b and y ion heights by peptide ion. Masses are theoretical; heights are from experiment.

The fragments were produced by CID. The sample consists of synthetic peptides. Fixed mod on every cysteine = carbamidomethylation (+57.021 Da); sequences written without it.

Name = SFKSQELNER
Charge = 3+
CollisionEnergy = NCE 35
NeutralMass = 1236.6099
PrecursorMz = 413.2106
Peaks
175.119;16 (y1)
209.606;4 (y3^2+)
225.621;2 (b4^2+)
235.108;22 (b2)
266.148;14 (y4^2+)
289.650;7 (b5^2+)
304.162;13 (y2)
330.669;3 (y5^2+)
354.172;30 (b6^2+)
363.203;6 (b3)
394.698;24 (y6^2+)
418.204;37 (y3)
438.215;5 (y7^2+)
450.235;4 (b4)
467.735;4 (b8^2+)
502.262;100 (y8^2+)
531.289;34 (y4)
532.256;13 (b9^2+)
575.796;19 (y9^2+)
578.293;7 (b5)
660.331;7 (y5)
707.336;28 (b6)
820.420;1 (b7)
$$$$

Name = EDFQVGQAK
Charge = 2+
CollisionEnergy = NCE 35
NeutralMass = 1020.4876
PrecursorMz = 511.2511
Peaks
218.150;7 (y2)
245.077;2 (b2)
315.682;2 (y6^2+)
346.208;6 (y3)
389.216;8 (y7^2+)
392.145;2 (b3)
403.230;89 (y4)
502.298;100 (y5)
520.204;1 (b4)
619.272;6 (b5)
630.357;7 (y6)
777.425;5 (y7)
804.352;2 (b7)
875.389;1 (b8)
$$$$

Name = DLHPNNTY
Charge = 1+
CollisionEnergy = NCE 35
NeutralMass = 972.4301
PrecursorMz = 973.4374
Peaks
366.177;9 (b3)
397.172;2 (y3)
463.230;2 (b4)
511.215;2 (y4)
577.273;4 (b5)
608.267;100 (y5)
691.316;14 (b6)
745.326;6 (y6)
792.363;32 (b7)
858.410;6 (y7)
$$$$

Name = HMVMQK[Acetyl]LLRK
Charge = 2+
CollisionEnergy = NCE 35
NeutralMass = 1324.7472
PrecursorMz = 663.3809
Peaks
269.107;55 (b2)
303.214;9 (y2)
314.141;2 (b5^2+)
350.247;42 (y5^2+)
368.175;20 (b3)
399.193;6 (b6^2+)
414.277;2 (y6^2+)
416.298;11 (y3)
455.736;2 (b7^2+)
479.797;5 (y7^2+)
499.216;11 (b4)
512.278;4 (b8^2+)
529.382;19 (y4)
590.328;70 (b9^2+)
594.851;78 (y9^2+)
627.274;15 (b5)
699.488;15 (y5)
797.380;8 (b6)
827.546;21 (y6)
910.464;11 (b7)
958.587;56 (y7)
1023.548;19 (b8)
1057.655;100 (y8)
1179.649;6 (b9)
1188.696;17 (y9)
$$$$

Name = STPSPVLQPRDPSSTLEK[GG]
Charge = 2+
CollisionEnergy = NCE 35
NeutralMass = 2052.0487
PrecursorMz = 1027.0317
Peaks
390.198;3 (y2)
503.282;4 (y3)
532.298;1 (b10^2+)
573.791;3 (y9^2+)
589.812;2 (b11^2+)
604.330;3 (y4)
622.318;6 (y10^2+)
686.347;2 (y11^2+)
691.362;7 (y5)
742.889;3 (y12^2+)
775.894;2 (b15^2+)
778.394;2 (y6)
792.423;3 (y13^2+)
810.436;4 (b8)
832.436;9 (b16^2+)
840.949;24 (y14^2+)
875.447;21 (y7)
896.957;4 (b17^2+)
907.488;1 (b9)
932.992;100 (y16^2+)
983.516;5 (y17^2+)
990.474;8 (y8)
1063.589;1 (b10)
1178.616;20 (b11)
1243.628;41 (y10)
1362.701;1 (b13)
1371.686;7 (y11)
1449.733;2 (b14)
1484.770;7 (y12)
1550.781;2 (b15)
1663.865;7 (b16)
1680.891;4 (y14)
1767.924;2 (y15)
1792.908;7 (b17)
$$$$

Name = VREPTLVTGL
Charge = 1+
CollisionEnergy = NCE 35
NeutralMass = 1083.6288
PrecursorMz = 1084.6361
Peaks
385.219;72 (b3)
482.272;3 (b4)
502.324;5 (y5)
583.320;18 (b5)
696.404;34 (b6)
700.424;30 (y7)
795.472;42 (b7)
829.467;10 (y8)
896.520;38 (b8)
953.541;100 (b9)
985.568;10 (y9)
$$$$

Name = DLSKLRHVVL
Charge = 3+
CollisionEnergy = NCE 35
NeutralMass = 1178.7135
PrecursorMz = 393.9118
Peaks
132.102;7 (y1)
229.118;2 (b2)
231.170;2 (y2)
330.239;5 (y3)
425.748;4 (b7^2+)
467.298;6 (y4)
475.283;22 (b8^2+)
476.309;35 (y8^2+)
524.817;100 (b9^2+)
$$$$

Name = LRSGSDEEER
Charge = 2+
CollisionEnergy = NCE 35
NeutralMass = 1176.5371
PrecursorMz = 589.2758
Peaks
175.119;14 (y1)
270.192;8 (b2)
304.162;70 (y2)
357.224;2 (b3)
373.177;5 (b7^2+)
414.246;2 (b4)
433.204;15 (y3)
454.683;2 (y8^2+)
501.278;7 (b5)
532.734;5 (y9^2+)
562.247;100 (y4)
616.305;99 (b6)
677.274;3 (y5)
745.348;32 (b7)
764.306;6 (y6)
821.327;6 (y7)
874.390;98 (b8)
908.359;41 (y8)
1003.433;41 (b9)
$$$$

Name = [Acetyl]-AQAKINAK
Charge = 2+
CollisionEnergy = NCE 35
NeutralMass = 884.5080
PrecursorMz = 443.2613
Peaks
147.113;5 (y1)
218.150;6 (y2)
242.114;24 (b2)
277.668;6 (b5^2+)
287.190;100 (y5^2+)
313.151;12 (b3)
322.708;2 (y6^2+)
332.193;9 (y3)
334.690;1 (b6^2+)
370.208;6 (b7^2+)
386.737;21 (y7^2+)
554.330;7 (b5)
573.372;16 (y5)
644.409;32 (y6)
668.373;6 (b6)
739.410;6 (b7)
772.468;2 (y7)
$$$$

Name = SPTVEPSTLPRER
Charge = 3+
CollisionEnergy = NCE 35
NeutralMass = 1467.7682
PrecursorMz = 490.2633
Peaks
185.092;11 (b2)
286.140;2 (b3)
385.208;3 (b4)
386.227;1 (y6^2+)
478.270;70 (y8^2+)
514.251;5 (b5)
542.791;100 (y9^2+)
592.325;29 (y10^2+)
642.849;83 (y11^2+)
647.836;4 (b12^2+)
691.375;6 (y12^2+)
$$$$

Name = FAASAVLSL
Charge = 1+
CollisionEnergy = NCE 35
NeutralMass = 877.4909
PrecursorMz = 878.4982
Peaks
290.150;1 (b3)
332.218;3 (y3)
377.182;1 (b4)
431.286;5 (y4)
448.219;9 (b5)
502.324;12 (y5)
547.287;44 (b6)
589.356;14 (y6)
660.393;100 (y7)
731.430;4 (y8)
747.404;99 (b8)
$$$$

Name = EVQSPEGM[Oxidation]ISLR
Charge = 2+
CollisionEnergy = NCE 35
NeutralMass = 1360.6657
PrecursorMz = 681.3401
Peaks
288.203;5 (y2)
357.177;7 (b3)
375.235;22 (y3)
444.209;9 (b4)
459.739;20 (y8^2+)
488.319;12 (y4)
503.255;16 (y9^2+)
567.285;33 (y10^2+)
616.819;2 (y11^2+)
635.354;4 (y5)
670.304;2 (b6)
692.376;15 (y6)
821.419;4 (y7)
874.361;2 (b8)
918.471;100 (y8)
987.445;6 (b9)
1005.503;47 (y9)
1074.477;2 (b10)
1133.562;4 (y10)
1187.561;3 (b11)
$$$$

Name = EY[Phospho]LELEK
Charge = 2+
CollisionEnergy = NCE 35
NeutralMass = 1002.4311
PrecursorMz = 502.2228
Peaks
147.113;6 (y1)
259.645;3 (y4^2+)
276.155;34 (y2)
316.187;3 (y5^2+)
373.080;10 (b2)
389.239;100 (y3)
486.164;7 (b3)
518.282;23 (y4)
615.206;2 (b4)
631.366;18 (y5)
728.290;5 (b5)
857.333;4 (b6)
874.396;3 (y6)
$$$$

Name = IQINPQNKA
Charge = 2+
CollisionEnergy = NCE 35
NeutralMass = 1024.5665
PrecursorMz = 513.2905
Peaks
218.150;3 (y2)
242.150;69 (b2)
332.193;7 (y3)
355.234;24 (b3)
392.719;4 (y7^2+)
456.749;11 (y8^2+)
460.251;6 (y4)
469.277;39 (b4)
557.304;48 (y5)
566.330;2 (b5)
671.347;63 (y6)
694.388;5 (b6)
784.431;100 (y7)
808.431;6 (b7)
912.490;2 (y8)
$$$$